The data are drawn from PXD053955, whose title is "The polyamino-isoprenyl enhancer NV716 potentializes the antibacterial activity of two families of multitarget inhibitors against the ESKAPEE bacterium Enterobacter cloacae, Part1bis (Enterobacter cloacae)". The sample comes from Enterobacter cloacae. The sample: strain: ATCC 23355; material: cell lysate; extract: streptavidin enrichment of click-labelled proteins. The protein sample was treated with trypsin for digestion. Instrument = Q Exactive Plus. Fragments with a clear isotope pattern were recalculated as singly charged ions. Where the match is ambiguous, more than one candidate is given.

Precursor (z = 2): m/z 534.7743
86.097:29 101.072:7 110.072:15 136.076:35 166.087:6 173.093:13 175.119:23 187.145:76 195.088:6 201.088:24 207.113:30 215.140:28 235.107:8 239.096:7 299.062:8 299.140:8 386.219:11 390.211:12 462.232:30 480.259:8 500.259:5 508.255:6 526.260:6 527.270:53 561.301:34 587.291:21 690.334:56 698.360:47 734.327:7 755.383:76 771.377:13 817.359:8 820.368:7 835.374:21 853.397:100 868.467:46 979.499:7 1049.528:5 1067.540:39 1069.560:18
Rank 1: AEIGHVSAER 0.99
Formula: C44H73N15O16
Monoisotopic mass: 1067.5360 Da
Measured neutral mass: 1067.534 Da
Peak assignments:
175.119	y1
462.232	y4
561.301	y5
698.360	y6
755.383	y7
868.467	y8
201.088	b2
508.255	b5
979.499	y9-18
173.093	a2
480.259	a5
526.260	parent-17^2+
86.097	imm(L/I)
110.072	imm(H)